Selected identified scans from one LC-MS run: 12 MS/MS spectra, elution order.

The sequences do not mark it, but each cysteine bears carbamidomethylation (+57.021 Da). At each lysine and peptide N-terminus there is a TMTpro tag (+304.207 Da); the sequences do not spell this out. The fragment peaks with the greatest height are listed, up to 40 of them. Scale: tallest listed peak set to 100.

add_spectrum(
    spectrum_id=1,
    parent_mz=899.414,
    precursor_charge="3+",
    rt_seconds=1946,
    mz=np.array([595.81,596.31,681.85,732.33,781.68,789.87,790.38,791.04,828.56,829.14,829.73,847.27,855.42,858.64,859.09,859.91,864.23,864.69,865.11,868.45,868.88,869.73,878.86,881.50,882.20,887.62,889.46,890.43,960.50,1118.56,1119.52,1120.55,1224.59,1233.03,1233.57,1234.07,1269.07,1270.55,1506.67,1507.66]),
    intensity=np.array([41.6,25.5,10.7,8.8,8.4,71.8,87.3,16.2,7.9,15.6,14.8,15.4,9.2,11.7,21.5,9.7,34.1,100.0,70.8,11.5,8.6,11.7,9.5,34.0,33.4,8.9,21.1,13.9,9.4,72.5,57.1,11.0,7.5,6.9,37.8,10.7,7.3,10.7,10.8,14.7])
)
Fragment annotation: 595.81 is b9(2+), 681.85 is b11(2+), 732.33 is b12(2+), 789.87 is b13(2+), 868.88 is b15(2+), 889.46 is y9, 890.43 is y9 isotope, 960.50 is y10, 1118.56 is y12, 1119.52 is y12 isotope, 1233.03 is b23(2+), 1233.57 is y13, 1506.67 is y16
Top hit: GRDENAAGDTATDGTAPGTTEGDGR
Chance of being right: 90%

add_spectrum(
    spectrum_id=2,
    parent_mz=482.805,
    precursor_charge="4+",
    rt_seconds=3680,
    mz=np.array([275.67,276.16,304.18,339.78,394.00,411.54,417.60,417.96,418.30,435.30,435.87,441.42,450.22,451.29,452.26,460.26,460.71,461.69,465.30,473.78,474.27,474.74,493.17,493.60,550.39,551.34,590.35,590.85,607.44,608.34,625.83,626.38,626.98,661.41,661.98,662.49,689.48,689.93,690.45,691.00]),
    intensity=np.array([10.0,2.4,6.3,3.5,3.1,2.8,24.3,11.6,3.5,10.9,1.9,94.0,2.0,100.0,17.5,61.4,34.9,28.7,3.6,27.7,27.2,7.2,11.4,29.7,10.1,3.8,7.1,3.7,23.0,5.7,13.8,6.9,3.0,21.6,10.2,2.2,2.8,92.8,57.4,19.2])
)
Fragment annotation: 275.67 is y2(2+), 304.18 is y3(2+), 339.78 is y4(2+), 451.29 is y1, 452.26 is y1 isotope, 550.39 is y2, 551.34 is y2 isotope, 607.44 is y3, 608.34 is y3 isotope, 625.83 is b6(2+), 661.41 is b7(2+) or y4-NH3, 689.93 is b8(2+)
Top hit: KEALEAAGVK
Chance of being right: 99%

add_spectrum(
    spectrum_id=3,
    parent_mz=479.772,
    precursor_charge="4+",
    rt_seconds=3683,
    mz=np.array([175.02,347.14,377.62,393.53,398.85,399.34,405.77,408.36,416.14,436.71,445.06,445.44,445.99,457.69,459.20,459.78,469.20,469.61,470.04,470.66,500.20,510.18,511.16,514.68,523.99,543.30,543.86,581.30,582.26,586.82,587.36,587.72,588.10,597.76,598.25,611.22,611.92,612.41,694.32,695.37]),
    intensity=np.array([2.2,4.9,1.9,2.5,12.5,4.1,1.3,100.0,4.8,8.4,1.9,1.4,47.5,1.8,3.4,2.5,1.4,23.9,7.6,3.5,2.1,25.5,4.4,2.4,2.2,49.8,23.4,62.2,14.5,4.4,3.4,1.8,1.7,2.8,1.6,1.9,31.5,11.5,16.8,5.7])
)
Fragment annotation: 175.02 is y1, 347.14 is y3, 408.36 is b8(3+), 416.14 is y7(2+), 445.99 is b9(3+), 469.61 is b10(3+), 500.20 is y9(2+), 510.18 is y4, 511.16 is y4 isotope, 543.30 is b7(2+) or b12(3+), 581.30 is y5, 582.26 is y5 isotope, 611.92 is b8(2+), 694.32 is y6, 695.37 is y6 isotope
Top hit: RELTIPAHLAYGDR
Chance of being right: 99%

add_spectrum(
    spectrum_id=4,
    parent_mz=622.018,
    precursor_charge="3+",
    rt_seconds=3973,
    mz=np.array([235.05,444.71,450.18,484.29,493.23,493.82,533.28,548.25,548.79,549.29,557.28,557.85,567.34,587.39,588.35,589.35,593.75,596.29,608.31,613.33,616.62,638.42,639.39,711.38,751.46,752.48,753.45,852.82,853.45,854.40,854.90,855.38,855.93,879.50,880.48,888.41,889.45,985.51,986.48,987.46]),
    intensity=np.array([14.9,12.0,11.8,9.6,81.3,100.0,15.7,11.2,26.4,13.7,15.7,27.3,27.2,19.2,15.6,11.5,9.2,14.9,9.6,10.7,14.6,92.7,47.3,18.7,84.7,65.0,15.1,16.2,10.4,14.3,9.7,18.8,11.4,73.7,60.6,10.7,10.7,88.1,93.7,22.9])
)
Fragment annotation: 444.71 is y7(2+), 484.29 is y8-H2O(2+), 493.23 is y8(2+), 548.25 is y9-H2O(2+) or b7-H2O(2+), 549.29 is b2-H2O, 557.28 is y9(2+) or b7(2+), 567.34 is b2, 588.35 is y5, 638.42 is b3, 639.39 is b3 isotope, 751.46 is y6 or b4, 879.50 is b5, 888.41 is y7, 985.51 is y8
Top hit: YVALQPHYNLVSR
Chance of being right: 99%

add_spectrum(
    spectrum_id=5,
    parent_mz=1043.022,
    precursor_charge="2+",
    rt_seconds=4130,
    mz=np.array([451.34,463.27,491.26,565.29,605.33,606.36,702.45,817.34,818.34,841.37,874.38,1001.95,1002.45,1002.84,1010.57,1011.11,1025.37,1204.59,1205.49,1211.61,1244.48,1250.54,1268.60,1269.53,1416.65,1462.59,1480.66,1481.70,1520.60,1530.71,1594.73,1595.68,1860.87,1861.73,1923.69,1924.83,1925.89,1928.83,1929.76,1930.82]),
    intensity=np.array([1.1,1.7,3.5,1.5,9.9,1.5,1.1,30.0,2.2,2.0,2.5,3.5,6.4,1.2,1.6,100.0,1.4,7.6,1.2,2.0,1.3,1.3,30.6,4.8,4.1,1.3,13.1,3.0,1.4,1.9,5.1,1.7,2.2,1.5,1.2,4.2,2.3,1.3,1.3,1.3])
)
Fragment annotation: 451.34 is y1, 463.27 is a1, 491.26 is b1, 565.29 is y2, 605.33 is b2, 606.36 is b2 isotope, 817.34 is b4, 818.34 is b4 isotope, 841.37 is y4, 874.38 is b5, 1211.61 is y7, 1250.54 is y8-H2O, 1268.60 is y8, 1269.53 is y8 isotope, 1480.66 is y10, 1481.70 is y10 isotope, 1594.73 is y11, 1595.68 is y11 isotope
Top hit: WNPDGPSWM(ox)ENK
Chance of being right: 99%

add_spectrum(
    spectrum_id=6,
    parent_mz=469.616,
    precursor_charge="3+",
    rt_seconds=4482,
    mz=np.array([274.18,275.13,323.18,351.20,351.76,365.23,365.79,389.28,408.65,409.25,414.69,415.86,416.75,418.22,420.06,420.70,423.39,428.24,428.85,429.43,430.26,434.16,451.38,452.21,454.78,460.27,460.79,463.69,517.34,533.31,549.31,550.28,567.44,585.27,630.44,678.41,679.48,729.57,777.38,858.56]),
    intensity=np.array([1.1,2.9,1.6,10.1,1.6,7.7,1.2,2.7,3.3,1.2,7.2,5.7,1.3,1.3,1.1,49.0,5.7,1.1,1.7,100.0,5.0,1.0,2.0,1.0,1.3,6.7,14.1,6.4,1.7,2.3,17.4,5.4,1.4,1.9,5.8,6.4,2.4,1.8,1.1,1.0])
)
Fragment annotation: 275.13 is y4(2+), 365.23 is b4(2+), 389.28 is y6(2+), 420.70 is b5-H2O(2+), 429.43 is b5(2+), 463.69 is precursor-H2O(3+), 549.31 is y4, 550.28 is y4 isotope, 630.44 is b3, 678.41 is y5, 679.48 is y5 isotope, 729.57 is b4, 777.38 is y6, 858.56 is b5
Top hit: VLLVEPNYR
Chance of being right: 90%

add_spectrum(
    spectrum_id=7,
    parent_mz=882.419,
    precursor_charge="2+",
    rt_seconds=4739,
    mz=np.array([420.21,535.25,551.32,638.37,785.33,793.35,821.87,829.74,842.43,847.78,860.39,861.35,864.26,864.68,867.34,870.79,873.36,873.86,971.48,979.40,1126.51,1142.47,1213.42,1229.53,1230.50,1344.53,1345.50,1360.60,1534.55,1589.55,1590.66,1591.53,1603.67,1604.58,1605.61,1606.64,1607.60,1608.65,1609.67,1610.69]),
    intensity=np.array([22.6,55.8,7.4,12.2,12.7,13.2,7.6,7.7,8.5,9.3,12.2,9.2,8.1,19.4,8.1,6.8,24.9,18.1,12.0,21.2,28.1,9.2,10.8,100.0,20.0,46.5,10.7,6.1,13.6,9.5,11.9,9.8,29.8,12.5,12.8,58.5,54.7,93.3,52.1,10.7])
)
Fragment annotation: 420.21 is b1, 535.25 is b2, 551.32 is y4, 638.37 is y5, 785.33 is y6, 793.35 is b5, 873.36 is precursor-H2O(2+), 971.48 is y7, 979.40 is b6, 1126.51 is b7, 1142.47 is y9, 1213.42 is b8, 1229.53 is y10, 1230.50 is y10 isotope, 1344.53 is y11, 1345.50 is y11 isotope, 1360.60 is b9, 1589.55 is b11
Top hit: DDSGNWFSFTQR
Chance of being right: 99%

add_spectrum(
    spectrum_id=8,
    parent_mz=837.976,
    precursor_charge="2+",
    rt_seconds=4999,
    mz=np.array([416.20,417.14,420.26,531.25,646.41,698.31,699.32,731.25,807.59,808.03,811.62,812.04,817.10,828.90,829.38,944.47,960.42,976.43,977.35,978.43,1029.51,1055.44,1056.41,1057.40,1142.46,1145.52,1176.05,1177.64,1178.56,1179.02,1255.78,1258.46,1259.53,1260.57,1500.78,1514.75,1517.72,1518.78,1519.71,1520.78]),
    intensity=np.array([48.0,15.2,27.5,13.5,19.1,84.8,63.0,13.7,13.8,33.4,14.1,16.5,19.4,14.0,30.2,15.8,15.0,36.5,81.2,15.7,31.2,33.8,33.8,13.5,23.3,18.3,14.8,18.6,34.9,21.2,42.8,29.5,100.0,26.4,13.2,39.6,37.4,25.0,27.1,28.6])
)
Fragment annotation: 420.26 is b1, 646.41 is b3, 731.25 is y7, 829.38 is precursor-H2O(2+), 944.47 is b6, 1029.51 is y10, 1255.78 is y12, 1500.78 is b12
Top hit: DILGQLSQGLGNR
Chance of being right: 90%

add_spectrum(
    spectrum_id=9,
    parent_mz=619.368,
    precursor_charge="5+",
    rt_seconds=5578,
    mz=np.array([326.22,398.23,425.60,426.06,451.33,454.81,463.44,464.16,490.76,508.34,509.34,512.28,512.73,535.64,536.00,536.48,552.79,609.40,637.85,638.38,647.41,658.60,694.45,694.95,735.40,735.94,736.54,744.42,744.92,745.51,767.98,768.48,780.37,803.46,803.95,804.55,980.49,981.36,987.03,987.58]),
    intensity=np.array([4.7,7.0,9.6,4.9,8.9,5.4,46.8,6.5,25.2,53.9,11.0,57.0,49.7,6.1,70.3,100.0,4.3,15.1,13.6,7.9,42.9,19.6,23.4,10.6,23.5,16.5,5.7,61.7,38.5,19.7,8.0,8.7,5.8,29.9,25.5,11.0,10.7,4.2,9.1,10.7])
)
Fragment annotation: 398.23 is y4(2+), 451.33 is y1, 454.81 is b3(2+), 508.34 is y2, 509.34 is y2 isotope, 512.28 is y6(2+), 552.79 is b5(2+), 609.40 is y3, 637.85 is b7(2+), 694.45 is b8(2+), 735.40 is y11-H2O(2+), 744.42 is y11(2+), 768.48 is b9(2+), 780.37 is y12(2+), 803.46 is b10(2+), 987.03 is b14(2+)
Top hit: NGKPVLGLFAPGNVPVEWTGK
Chance of being right: 99%

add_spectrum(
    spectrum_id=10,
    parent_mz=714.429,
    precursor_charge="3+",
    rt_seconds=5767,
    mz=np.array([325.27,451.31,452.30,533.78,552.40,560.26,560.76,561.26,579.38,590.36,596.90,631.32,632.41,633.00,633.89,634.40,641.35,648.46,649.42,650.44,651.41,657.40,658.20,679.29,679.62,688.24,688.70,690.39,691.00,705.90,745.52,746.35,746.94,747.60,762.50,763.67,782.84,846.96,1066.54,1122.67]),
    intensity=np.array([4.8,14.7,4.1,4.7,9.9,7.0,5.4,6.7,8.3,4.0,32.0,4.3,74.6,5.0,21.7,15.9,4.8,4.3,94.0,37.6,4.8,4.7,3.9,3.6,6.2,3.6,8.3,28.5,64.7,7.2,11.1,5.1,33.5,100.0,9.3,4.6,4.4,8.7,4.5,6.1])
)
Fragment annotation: 325.27 is y3(2+), 451.31 is y1, 452.30 is y1 isotope, 552.40 is y2, 560.26 is b8(2+), 632.41 is y3-NH3, 633.89 is b9(2+), 648.46 is y9(2+), 649.42 is y3, 650.44 is y3 isotope, 745.52 is b4, 746.35 is b4 isotope, 746.94 is b11(2+), 762.50 is y4, 763.67 is y4 isotope
Top hit: VELVTTDGFLLPTK
Chance of being right: 99%

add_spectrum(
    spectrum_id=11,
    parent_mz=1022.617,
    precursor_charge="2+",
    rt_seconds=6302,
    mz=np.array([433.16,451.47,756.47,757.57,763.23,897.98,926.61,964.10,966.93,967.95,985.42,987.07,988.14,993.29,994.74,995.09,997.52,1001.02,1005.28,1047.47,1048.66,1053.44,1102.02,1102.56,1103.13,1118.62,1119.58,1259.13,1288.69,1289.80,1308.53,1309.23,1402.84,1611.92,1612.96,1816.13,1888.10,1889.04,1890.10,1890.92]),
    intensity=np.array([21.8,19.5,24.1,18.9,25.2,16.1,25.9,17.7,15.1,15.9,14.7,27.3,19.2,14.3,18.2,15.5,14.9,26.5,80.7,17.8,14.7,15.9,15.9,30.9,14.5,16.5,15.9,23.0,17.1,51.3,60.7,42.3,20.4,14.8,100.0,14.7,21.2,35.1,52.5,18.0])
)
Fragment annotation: 433.16 is b2, 756.47 is y8 or b5, 926.61 is b7, 997.52 is b8, 1047.47 is y11, 1048.66 is y11 isotope, 1118.62 is y12, 1288.69 is y14 or b11, 1611.92 is y17
Top hit: GAPLLGIAGAYGVALAAVR
Chance of being right: 90%

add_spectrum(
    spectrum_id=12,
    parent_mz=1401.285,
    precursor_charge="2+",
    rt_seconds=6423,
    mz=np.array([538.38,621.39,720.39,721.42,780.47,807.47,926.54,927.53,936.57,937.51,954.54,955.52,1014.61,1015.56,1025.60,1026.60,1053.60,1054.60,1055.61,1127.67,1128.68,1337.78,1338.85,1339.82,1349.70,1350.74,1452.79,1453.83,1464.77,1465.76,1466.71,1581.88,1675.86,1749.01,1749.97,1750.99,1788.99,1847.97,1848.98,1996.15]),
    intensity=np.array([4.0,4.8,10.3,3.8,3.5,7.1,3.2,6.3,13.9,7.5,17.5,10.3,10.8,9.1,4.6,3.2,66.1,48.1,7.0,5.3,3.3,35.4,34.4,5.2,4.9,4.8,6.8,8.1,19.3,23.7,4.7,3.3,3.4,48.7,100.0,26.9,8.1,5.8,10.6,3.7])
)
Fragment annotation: 538.38 is y2, 621.39 is b4, 720.39 is b5, 721.42 is b5 isotope, 780.47 is y4, 807.47 is b6, 926.54 is a7, 927.53 is y5, 936.57 is b7-H2O, 954.54 is b7, 955.52 is b7 isotope, 1014.61 is y6, 1025.60 is a8, 1053.60 is b8, 1054.60 is b8 isotope, 1127.67 is y7, 1128.68 is y7 isotope, 1337.78 is y9, 1338.85 is y9 isotope, 1349.70 is b11, 1350.74 is b11 isotope, 1452.79 is y10, 1464.77 is b12, 1749.01 is y13, 1847.97 is y14
Top hit: TGASVSFVPAQDPIISFLESK
Chance of being right: 99%

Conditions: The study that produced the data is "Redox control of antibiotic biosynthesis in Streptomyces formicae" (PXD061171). The sample under study is from Streptomyces formicae. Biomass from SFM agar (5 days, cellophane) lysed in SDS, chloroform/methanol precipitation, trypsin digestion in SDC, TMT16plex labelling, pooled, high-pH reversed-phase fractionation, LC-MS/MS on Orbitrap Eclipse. Experimental condition: material: whole-cell biomass; medium: SFM agar; time: 5 days growth. The digest was prepared with trypsin. How were the spectra acquired? On Orbitrap Eclipse, using CID. Expect fragment mass errors of up to 0.5 m/z.